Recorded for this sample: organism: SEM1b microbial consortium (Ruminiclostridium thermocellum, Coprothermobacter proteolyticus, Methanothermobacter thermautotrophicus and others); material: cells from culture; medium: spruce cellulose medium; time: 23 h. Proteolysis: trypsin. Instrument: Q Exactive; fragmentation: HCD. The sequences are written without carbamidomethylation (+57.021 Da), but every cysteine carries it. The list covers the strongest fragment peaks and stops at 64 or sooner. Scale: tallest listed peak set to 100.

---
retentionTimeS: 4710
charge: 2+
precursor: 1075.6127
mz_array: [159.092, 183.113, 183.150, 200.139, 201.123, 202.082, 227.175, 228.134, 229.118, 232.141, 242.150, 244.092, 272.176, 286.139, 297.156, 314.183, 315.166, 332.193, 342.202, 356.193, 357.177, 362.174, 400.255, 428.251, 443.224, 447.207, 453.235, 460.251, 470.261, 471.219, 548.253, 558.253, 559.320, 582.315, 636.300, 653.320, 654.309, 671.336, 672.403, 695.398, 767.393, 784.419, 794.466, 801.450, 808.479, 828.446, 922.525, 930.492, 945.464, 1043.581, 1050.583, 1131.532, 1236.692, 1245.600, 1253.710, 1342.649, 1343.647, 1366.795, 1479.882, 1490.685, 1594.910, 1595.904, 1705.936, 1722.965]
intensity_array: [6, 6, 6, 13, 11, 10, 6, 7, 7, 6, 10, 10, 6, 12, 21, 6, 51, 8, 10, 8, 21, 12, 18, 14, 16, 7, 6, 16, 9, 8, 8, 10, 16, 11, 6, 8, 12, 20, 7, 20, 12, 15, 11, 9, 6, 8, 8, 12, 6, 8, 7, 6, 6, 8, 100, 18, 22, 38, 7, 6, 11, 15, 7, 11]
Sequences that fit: {"ISNIQDILPLLEQ(+0.98)IVQQGK": "very high, 99%"}
Modifications: deamidation on Q13
Elemental formula: C96H164N24O31
Calculated monoisotopic mass: 2149.1994 Da
Mass error: +5.3 ppm
Matched intensity: 77%
Bond coverage: 14 of 18
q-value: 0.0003
From protein: Chaperonin GroEL (groEL, P48212)
Residues: 225-243
Taxon: Acetivibrio thermocellus
Neutral mass: 2149.211 Da
Stretches of unproven order: I1-S2, P9-L10, Q17-K19
Matched peaks: b(2)-H2O at 183.113 | internal NI-CO at 200.139 | b(2) at 201.123 | internal SN at 202.082 | internal IL at 227.175 | internal NI at 228.134 | internal DI at 229.118 | internal IQ at 242.150 | internal QD at 244.092 | b(3)-H2O at 297.156 | y(3)-H2O at 314.183 | b(3) at 315.166 | y(3) at 332.193 | internal DIL at 342.202 | internal NIQ at 356.193 | internal IQD at 357.177 | a(4) at 400.255 | b(4) at 428.251 | y(4)-NH3 at 443.224 | y(4) at 460.251 | internal IQDI at 470.261 | internal NIQD at 471.219 | y(5) at 559.320 | internal PLLEQ(+0.98) at 582.315 | b(6)-H2O at 653.320 | b(6)-NH3 at 654.309 | b(6) at 671.336 | y(6) at 672.403 | internal PLLEQ(+0.98)I at 695.398 | b(7)-NH3 at 767.393 | b(7) at 784.419 | y(7) at 801.450 | y(8) at 930.492 | y(9) at 1043.581 | y(11)-NH3 at 1236.692 | y(11) at 1253.710 | y(12) at 1366.795 | y(13) at 1479.882 | y(14) at 1594.910 | y(14) isotope at 1595.904 | y(15)-NH3 at 1705.936 | y(15) at 1722.965